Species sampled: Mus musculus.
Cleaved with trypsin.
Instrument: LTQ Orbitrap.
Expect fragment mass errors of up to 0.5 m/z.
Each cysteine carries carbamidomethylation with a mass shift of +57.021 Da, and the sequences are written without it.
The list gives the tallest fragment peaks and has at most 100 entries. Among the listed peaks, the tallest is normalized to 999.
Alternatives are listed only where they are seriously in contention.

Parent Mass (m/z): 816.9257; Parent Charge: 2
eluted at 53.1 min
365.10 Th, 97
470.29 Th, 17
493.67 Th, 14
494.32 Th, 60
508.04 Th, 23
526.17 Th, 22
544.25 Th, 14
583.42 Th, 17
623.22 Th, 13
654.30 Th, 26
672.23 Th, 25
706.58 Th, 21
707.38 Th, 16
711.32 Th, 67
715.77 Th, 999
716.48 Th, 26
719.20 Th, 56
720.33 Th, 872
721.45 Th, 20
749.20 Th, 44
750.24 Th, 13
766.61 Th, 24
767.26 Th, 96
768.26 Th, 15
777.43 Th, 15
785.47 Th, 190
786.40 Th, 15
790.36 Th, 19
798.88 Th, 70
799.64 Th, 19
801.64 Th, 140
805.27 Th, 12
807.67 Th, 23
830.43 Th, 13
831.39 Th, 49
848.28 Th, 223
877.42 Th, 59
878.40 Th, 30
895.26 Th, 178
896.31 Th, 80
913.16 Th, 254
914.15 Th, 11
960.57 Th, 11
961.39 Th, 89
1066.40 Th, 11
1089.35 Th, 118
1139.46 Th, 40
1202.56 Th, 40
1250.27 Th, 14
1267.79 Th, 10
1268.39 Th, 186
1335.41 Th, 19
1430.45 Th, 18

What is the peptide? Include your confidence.
1. TTPMLQLQPEEPSR[+6.0201] (99%)

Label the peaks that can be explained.
365.10 y3, 494.32 y4, 526.17 b5-H2O, 623.22 y5, 654.30 b6-H2O, 672.23 b6, 715.77 y12++, 720.33 y6, 721.45 y6 isotope, 766.61 y13++, 767.26 b7-H2O, 785.47 b7, 786.40 b7 isotope, 807.67 precursor-H2O++, 831.39 y7-NH3, 848.28 y7, 895.26 b8-H2O, 913.16 b8, 914.15 b8 isotope, 961.39 y8, 1089.35 y9, 1139.46 b10, 1202.56 y10, 1268.39 b11

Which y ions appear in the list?
y3, y4, y5, y6, y7, y8, y9, y10, y12 and y13.

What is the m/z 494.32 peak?
m/z 494.32: y4, the last 4 residues (EPSR), charge 1+.